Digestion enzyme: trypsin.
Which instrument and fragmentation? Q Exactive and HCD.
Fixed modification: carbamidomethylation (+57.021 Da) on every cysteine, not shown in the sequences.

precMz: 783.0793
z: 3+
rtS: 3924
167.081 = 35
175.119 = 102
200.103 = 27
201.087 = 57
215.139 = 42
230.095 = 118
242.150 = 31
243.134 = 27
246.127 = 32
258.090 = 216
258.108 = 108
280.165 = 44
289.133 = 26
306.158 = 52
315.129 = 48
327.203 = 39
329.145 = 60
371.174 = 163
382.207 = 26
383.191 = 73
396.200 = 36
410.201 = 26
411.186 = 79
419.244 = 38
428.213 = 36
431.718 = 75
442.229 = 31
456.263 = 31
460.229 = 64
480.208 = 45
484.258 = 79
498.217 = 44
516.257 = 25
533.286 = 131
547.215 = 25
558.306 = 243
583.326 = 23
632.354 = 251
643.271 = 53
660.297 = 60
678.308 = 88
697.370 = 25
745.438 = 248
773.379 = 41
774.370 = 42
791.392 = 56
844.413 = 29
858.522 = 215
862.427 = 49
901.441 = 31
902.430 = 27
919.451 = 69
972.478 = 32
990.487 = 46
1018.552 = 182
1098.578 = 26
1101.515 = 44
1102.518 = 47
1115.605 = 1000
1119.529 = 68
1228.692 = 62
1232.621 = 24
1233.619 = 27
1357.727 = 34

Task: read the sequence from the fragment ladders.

In neutral form, the 3+ precursor at m/z 783.0793 has a mass of 2346.216 Da.

y series, C-terminal end first, starting from the mass of water plus a proton (19.018):
y1 175.119: +156.101 = R
y2 306.158: +131.039 = M
y3 419.244: +113.086 = L/I
y4 533.286: +114.042 = N
y5 632.354: +99.068 = V
y6 745.438: +113.084 = L/I
y7 858.522: +113.084 = L/I
y8 1018.552: +160.030 = C(+57.02)
y9 1115.605: +97.053 = P
y10 1228.692: +113.087 = L/I
y11 1357.727: +129.035 = E
Last y ion to whole peptide (MH+): 989.50 = a gap (residues unknown)

b series, reading in from the N-terminus, initial value a proton (1.007):
b2 258.108: +257.101 = a gap that fits A + W, or C(+57.02) + P, or E + Q (order open)
b3 315.129: +57.021 = G
b4 428.213: +113.084 = L/I
b6 678.308: +250.095 = a gap that fits S + Y (order open)
b7 791.392: +113.084 = L/I
b8 862.427: +71.035 = A
b9 919.451: +57.024 = G
b10 990.487: +71.036 = A
b11 1119.529: +129.042 = E
b12 1232.621: +113.092 = L/I

Reading, N- to C-terminus: [gap 257.101]GL[gap 250.095]LAGAELPCLLVNLMR (unresolved stretches are given as masses). Mass does not tell L from I, so L stands for either.

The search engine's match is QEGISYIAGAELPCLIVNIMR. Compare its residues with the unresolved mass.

QE accounts for the 257.101 gap (calc. 257.101).
SY accounts for the 250.095 gap (calc. 250.095).
The whole peptide comes to 2346.208 Da, against 2346.216 measured.

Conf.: 99%
Matched peaks: 175.119 [y1] | 306.158 [y2] | 419.244 [y3] | 533.286 [y4] | 632.354 [y5] | 745.438 [y6] | 858.522 [y7] | 1018.552 [y8] | 1115.605 [y9] | 558.306 [y9 2+] | 1228.692 [y10] | 1357.727 [y11] | 697.370 [y19 3+] | 258.108 [b2] | 315.129 [b3] | 428.213 [b4] | 678.308 [b6] | 791.392 [b7] | 862.427 [b8] | 919.451 [b9] | 990.487 [b10] | 1119.529 [b11] | 1232.621 [b12] | 289.133 [y2-NH3] | 516.257 [y4-NH3] | 1098.578 [y9-NH3] | 410.201 [b4-H2O] | 411.186 [b4-NH3] | 498.217 [b5-NH3] | 660.297 [b6-H2O] | 773.379 [b7-H2O] | 774.370 [b7-NH3] | 844.413 [b8-H2O] | 901.441 [b9-H2O] | 902.430 [b9-NH3] | 972.478 [b10-H2O] | 1101.515 [b11-H2O] | 200.103 [internal AGA] | 201.087 [internal AE] | 215.139 [internal EL-CO] | 230.095 [internal PC-CO] | 242.150 [internal IAG] | 243.134 [internal EL] | 258.090 [internal PC] | 327.203 [internal IVN] | 329.145 [internal AGAE] | 371.174 [internal LPC] | 484.258 [internal LPCL] | 583.326 [internal PCLIV] | 1102.518 [b11-H2O isotope] | 1233.619 [b12 isotope]